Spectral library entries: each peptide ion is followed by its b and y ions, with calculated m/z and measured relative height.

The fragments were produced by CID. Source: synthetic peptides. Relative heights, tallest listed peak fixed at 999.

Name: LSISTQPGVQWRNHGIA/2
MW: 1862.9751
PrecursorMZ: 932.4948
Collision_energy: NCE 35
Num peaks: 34
314.207 9 b3
397.219 24 y4
401.239 23 b4
491.254 10 y8++
502.287 17 b5
511.262 15 y5
569.299 18 y10++
617.826 105 y11++
630.346 57 b6
667.363 104 y6
677.367 11 b12++
681.855 29 y12++
727.398 15 b7
732.379 74 y13++
734.389 15 b13++
775.895 106 y14++
784.420 23 b8
802.918 274 b14++
832.437 202 y15++
853.443 160 y7
875.953 32 y16++
883.488 68 b9
981.501 205 y8
1011.547 24 b10
1080.570 34 y9
1137.591 44 y10
1197.626 20 b11
1234.644 999 y11
1353.727 45 b12
1362.703 64 y12
1463.750 19 y13
1467.770 46 b13
1550.782 26 y14
1604.829 1 b14

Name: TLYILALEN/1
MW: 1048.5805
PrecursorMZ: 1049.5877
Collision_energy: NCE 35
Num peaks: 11
375.187 2 y3
378.202 23 b3
446.225 12 y4
491.286 38 b4
559.309 39 y5
604.370 128 b5
672.393 31 y6
675.408 466 b6
788.492 673 b7
835.456 33 y7
917.534 999 b8

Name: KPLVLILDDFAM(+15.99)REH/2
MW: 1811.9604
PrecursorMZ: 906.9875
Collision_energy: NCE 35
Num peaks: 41
285.119 13 y2
339.239 76 b3
389.283 4 b7++
438.307 187 b4
441.220 91 y3
446.797 1 b8++
461.198 4 y7++
504.310 4 b9++
518.711 5 y8++
551.392 255 b5
575.253 7 y9++
577.845 5 b10++
588.256 76 y4
613.363 3 b11++
631.795 13 y10++
659.293 99 y5
664.476 460 b6
686.881 3 b12++
688.337 26 y11++
737.872 91 y12++
764.931 88 b13++
777.560 427 b7
794.414 264 y13++
806.361 999 y6
829.453 562 b14++
842.940 376 y14++
892.587 575 b8
921.388 628 y7
1007.614 675 b9
1036.415 496 y8
1149.499 643 y9
1154.682 122 b10
1225.719 140 b11
1262.583 415 y10
1372.755 60 b12
1375.667 338 y11
1474.736 148 y12
1528.856 39 b13
1587.820 56 y13
1657.898 183 b14
1684.873 10 y14

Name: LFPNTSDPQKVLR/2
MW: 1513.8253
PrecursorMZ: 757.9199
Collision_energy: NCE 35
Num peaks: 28
261.160 5 b2
288.203 70 y2
358.213 2 b3
387.271 14 y3
428.256 4 y7++
472.255 8 b4
515.366 85 y4
522.296 15 y9++
573.303 13 b5
579.317 13 y10++
614.322 6 b11++
627.844 999 y11++
643.425 13 y5
660.335 9 b6
670.864 9 b12++
701.378 72 y12++
740.478 312 y6
775.362 20 b7
855.505 21 y7
942.537 36 y8
1000.473 2 b9
1043.584 24 y9
1128.568 4 b10
1157.627 11 y10
1227.637 5 b11
1254.680 70 y11
1340.721 22 b12
1401.749 1 y12

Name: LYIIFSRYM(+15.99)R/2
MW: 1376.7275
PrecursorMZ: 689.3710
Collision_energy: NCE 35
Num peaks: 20
277.155 999 b2
322.154 63 y2
390.239 723 b3
438.213 51 y6++
485.218 249 y3
494.755 155 y7++
503.323 219 b4
528.797 37 b8++
551.297 220 y8++
602.315 44 b9++
632.829 135 y9++
650.391 168 b5
728.351 89 y5
737.423 73 b6
875.419 144 y6
893.524 281 b7
988.503 108 y7
1056.588 237 b8
1101.587 59 y8
1203.623 698 b9